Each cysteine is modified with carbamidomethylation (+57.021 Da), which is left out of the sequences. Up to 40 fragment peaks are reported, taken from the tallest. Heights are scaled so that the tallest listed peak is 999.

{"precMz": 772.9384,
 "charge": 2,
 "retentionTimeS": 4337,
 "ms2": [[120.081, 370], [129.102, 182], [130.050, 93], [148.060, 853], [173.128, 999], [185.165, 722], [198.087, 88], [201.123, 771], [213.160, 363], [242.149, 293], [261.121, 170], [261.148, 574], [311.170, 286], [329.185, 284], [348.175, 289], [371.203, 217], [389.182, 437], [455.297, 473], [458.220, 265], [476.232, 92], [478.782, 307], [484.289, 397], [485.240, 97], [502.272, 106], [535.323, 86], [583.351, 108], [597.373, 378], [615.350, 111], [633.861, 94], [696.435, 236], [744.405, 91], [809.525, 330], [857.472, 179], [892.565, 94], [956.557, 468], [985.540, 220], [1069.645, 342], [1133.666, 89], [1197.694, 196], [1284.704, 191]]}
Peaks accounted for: 130.05 [y1-H2O+]; 148.06 [y1+]; 173.13 [internal SL-CO]; 185.17 [a2+]; 201.12 [internal SL]; 213.16 [b2+]; 242.15 [internal QL]; 261.15 [y2+]; 348.18 [y3+]; 371.20 [internal K(gg)Q]; 389.18 [internal M(ox)LQ]; 455.30 [b3+]; 458.22 [y4-H2O+]; 476.23 [y4+]; 478.78 [b7++]; 484.29 [internal LK(gg)Q]; 535.32 [b8++]; 583.35 [b4+]; 597.37 [internal LK(gg)QL]; 633.86 [b10-H2O++]; 696.44 [b5+]; 809.53 [b6+]; 956.56 [b7+]; 1069.65 [b8+]; 1197.69 [b9+]
Proposed sequence: VLK(gg)QLLM(ox)LQSLE
Reliability: very strong, 99%
Elemental formula: C68H121N17O21S; Theoretical neutral mass: 1543.8644 Da; Mass error: -1.4 ppm; Cleavages seen: 10 of 11; Protein match: AP-2 complex subunit sigma (Ap2s1, P62743); Position in protein: 131-142; Order taken from the database: V1-L2

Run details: This sample is of Mus musculus origin. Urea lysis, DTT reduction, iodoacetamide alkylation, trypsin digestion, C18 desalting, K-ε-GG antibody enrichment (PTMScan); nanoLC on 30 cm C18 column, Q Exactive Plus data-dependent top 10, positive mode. Enzyme: trypsin. The fragments were produced by HCD.